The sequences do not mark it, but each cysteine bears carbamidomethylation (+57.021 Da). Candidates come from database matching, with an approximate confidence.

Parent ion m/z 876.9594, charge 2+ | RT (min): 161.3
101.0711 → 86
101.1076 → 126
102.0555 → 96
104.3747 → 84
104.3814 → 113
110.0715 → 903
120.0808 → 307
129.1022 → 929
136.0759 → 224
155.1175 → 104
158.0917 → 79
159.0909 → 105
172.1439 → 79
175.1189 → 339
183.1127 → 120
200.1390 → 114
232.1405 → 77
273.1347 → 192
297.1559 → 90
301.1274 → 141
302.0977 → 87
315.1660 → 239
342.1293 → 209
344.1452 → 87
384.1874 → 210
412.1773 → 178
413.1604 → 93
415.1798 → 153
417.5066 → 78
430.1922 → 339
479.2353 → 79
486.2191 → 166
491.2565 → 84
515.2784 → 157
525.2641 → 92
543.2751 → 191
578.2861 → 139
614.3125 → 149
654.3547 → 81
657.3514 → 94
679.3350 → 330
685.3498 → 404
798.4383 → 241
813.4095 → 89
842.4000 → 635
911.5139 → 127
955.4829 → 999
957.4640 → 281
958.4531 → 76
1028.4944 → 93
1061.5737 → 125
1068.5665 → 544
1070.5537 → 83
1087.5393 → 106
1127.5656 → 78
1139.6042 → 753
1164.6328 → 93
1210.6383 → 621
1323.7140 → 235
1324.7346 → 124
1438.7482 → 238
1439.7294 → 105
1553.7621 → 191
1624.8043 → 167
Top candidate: KADDLAAILYTSGTTGR
Match confidence: 99%
PTMs: none
Formula: C75H125N21O27
Theoretical neutral mass: 1751.9054 Da
Precursor mass error: -0.6 ppm
Explained intensity: 63%
Bonds covered: 14 of 16
Protein match: Malonyl-CoA synthase (L490_3206, A0ABR4R9R2)
Location: 155-171
Organism: Bordetella bronchiseptica
Labelled peaks:
101.1076 a1
136.0759 imm. Y
158.0917 y1-NH3
172.1439 a2
175.1189 y1
183.1127 b2-NH3
200.1390 b2
232.1405 y2
297.1559 b3-H2O
302.0977 ADD internal
315.1660 b3
344.1452 DDL internal
412.1773 b4-H2O
415.1798 ADDL internal
430.1922 b4
491.2565 y5
515.2784 a5
525.2641 b5-H2O
543.2751 b5
578.2861 y6
614.3125 b6
657.3514 a7
679.3350 y7
685.3498 b7
798.4383 b8
842.4000 y8
911.5139 b9
955.4829 y9
1068.5665 y10
1139.6042 y11
1210.6383 y12
1323.7140 y13
1438.7482 y14
1553.7621 y15
1624.8043 y16

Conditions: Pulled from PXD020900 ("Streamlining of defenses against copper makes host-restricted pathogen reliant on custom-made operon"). The analysed material came from Bordetella bronchiseptica. Sample details: material: cells; medium: Stainer-Scholte medium. The proteins had been digested by trypsin. What were the spectra measured on? Q Exactive.